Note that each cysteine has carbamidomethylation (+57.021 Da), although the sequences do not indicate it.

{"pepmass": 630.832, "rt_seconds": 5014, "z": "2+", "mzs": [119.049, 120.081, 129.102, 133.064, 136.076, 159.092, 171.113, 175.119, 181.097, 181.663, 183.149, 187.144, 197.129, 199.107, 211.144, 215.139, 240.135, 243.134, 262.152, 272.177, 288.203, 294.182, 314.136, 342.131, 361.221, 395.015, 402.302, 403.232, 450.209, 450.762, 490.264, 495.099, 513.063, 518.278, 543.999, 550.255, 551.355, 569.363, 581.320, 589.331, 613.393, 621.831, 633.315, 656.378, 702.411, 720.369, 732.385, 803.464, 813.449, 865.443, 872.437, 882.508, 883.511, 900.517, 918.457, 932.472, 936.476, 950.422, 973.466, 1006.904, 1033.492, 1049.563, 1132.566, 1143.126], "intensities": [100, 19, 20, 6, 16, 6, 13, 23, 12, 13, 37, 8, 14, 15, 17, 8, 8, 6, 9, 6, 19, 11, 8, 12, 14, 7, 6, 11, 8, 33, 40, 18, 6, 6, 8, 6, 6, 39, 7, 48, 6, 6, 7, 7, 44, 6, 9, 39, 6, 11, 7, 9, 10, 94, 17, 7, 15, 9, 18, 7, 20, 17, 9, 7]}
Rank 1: KVDWVDEITR
Est. probability: 90%
Formula: C56H89N15O18
Monoisotopic mass: 1259.6510 Da
Share of listed intensity explained: 11%
Backbone bonds with an ion: 6 of 9
Protein's organism: Mycobacterium tuberculosis
Stretches of unproven order: D6-T9
Matched peaks: immonium W 159.092 | y1 175.119 | b2-NH3 211.144 | precursor-H2O 2+ 621.831 | y5 633.315 | y6 732.385 | y7 918.457 | y8 1033.492 | y9 1132.566

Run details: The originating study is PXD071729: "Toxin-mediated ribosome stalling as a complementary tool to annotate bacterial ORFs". Sample source (organism): Mycobacterium tuberculosis H37Rv. Digestion: trypsin. The mass spectrometer was Orbitrap Eclipse.